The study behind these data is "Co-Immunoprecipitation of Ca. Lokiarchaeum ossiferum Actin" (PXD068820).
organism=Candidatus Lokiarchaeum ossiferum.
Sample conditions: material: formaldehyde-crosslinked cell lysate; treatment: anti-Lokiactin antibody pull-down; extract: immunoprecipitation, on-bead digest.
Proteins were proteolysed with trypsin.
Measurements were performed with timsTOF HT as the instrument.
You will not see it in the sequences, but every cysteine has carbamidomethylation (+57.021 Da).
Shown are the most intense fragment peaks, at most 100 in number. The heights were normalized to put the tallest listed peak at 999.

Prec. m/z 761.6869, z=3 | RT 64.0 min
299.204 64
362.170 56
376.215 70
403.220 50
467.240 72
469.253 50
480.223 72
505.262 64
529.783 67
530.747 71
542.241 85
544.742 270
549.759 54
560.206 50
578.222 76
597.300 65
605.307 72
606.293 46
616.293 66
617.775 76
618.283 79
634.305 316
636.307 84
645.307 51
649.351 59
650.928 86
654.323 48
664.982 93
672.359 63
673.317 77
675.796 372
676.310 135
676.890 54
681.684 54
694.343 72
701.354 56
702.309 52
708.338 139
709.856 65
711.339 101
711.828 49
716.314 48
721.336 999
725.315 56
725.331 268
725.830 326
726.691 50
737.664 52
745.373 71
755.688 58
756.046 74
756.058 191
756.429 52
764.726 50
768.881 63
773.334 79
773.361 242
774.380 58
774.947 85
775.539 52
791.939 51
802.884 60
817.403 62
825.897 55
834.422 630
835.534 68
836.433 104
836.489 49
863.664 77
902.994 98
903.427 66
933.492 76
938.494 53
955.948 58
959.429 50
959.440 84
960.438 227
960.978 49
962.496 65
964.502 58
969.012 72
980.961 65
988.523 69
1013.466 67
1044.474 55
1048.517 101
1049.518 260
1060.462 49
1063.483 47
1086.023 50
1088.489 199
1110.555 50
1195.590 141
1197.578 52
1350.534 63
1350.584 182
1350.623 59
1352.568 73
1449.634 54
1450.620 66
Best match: YHFPDIWEFDVLSEETQK
Estimated confidence: 99%
Share of listed intensity explained: 49%
Source protein: Uncharacterized protein (NEF87_000728, A0ABY6HLQ2)
Location: 197-214
Observed mass: 2282.039 Da
Order not shown by the fragments: Y1-I6, T16-K18
Peak assignments: 376.215 is y3, 505.262 is y4, 634.305 is y5, 721.336 is y6, 834.422 is y7, 933.492 is y8, 467.240 is y8^2, 1048.517 is y9, 1195.590 is y10, 773.361 is b6, 959.440 is b7, 480.223 is b7^2, 1088.489 is b8, 544.742 is b8^2, 618.283 is b9^2, 1350.584 is b10, 675.796 is b10^2, 1449.634 is b11, 725.331 is b11^2, 616.293 is y5-H2O, 817.403 is y7-NH3, 716.314 is b11-H2O^2, 1060.462 is b17-NH3^2, 755.688 is prec-H2O^3, 362.170 is FDV internal, 578.222 is WEFD internal, 725.830 is b11^2 M+1